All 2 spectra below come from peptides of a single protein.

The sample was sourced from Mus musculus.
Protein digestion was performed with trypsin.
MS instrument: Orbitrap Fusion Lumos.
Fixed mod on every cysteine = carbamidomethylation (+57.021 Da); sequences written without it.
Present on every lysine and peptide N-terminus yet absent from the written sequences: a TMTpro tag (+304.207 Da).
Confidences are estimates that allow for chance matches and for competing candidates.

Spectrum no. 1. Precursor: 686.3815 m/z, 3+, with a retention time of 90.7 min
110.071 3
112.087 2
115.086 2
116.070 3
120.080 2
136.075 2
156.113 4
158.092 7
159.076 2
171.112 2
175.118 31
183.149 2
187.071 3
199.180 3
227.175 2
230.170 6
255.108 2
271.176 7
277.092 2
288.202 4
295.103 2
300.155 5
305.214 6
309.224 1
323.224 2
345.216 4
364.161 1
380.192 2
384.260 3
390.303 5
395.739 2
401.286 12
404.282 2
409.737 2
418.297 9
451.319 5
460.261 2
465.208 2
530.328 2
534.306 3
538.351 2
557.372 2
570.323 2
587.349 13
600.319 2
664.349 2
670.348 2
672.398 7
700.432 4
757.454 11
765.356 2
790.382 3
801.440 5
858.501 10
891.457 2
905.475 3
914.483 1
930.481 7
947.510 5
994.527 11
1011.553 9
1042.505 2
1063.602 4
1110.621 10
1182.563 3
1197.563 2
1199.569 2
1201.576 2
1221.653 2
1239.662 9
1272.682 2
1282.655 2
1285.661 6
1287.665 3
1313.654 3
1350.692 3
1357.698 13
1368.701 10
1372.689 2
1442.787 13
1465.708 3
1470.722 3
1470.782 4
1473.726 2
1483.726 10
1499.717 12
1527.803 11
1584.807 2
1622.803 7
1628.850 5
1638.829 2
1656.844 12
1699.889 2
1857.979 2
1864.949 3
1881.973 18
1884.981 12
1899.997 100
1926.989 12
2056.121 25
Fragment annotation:
175.12	y1
587.35	y5
1357.70	b9
1442.79	a10
1656.84	b12
401.29	y3
994.53	y9-17
1527.80	b11
757.45	y7
1368.70	y12
1110.62	y10
1483.73	y13
858.50	y8
418.30	b1
1011.55	y9
1239.66	y11
930.48	b5-17
1622.80	y14-17
271.18	y2-17
158.09	y1-17
672.40	b3-17
305.21	intact tag
1628.85	a12
801.44	b4-17
947.51	b5
390.30	a1
300.16	int LGE
700.43	y6
1470.78	b10
288.20	y2
345.22	b3^2
384.26	y3-17
1350.69	y12-18
187.07	int GE
199.18	int LL-28
110.07	immonium H
600.32	b7^2
1221.65	y11-18
1282.66	b8-18
112.09	immonium R-17
530.33	y4
670.35	b9-18^2
227.18	int LL
1638.83	b12-18
557.37	b2-17
159.08	int TG
255.11	int H(ox)T
171.11	int GL
409.74	b4^2
570.32	y5-17
Sequences that fit:
1. LRDEEVH(ox)TGLGELLR, 90%

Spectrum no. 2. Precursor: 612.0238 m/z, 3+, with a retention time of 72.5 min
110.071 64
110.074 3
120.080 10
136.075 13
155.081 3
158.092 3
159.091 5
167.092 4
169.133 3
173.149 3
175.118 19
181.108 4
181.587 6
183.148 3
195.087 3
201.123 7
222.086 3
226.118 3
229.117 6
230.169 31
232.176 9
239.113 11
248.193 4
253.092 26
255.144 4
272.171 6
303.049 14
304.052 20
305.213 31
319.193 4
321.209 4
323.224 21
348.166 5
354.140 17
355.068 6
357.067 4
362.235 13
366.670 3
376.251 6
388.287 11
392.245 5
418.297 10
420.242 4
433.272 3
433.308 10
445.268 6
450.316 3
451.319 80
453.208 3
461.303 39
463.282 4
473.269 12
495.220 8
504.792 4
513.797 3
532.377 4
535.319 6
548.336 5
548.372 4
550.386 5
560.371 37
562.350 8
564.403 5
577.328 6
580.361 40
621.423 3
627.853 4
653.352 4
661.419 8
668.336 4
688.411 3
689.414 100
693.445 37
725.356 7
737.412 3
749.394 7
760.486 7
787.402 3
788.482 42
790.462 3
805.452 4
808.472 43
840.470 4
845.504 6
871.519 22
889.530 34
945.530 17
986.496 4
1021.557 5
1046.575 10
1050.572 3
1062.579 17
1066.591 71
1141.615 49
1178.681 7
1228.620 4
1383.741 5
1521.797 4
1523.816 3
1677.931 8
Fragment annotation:
689.41	b4
451.32	y1
110.07	immonium H
1141.62	b8
808.47	y4
788.48	b5
580.36	y2
461.30	b2
693.45	y3
560.37	b3
889.53	b6
305.21	intact tag
253.09	int HD
871.52	b6-18
354.14	int THD
945.53	y5
362.24	b1
473.27	y5^2
239.11	int TH
1046.58	y6
433.31	a2
562.35	y2-18
661.42	a4
495.22	int HDLQ(deam)
201.12	int VT
760.49	a5
229.12	int VE
1383.74	b10
627.85	b9^2
532.38	a3
504.79	b7-18^2
513.80	b7^2
453.21	int VTHD
790.46	y4-18
Sequences that fit:
1. GVVEVTHDLQ(deam)K, 99%

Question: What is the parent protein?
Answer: Serpin H1 (Serpinh1, P19324).

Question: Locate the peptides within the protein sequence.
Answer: LRDEEVHTGLGELLR (101-115), GVVEVTHDLQK (308-318).

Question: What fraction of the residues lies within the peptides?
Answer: Sequence coverage is 6% (26 of 417 residues).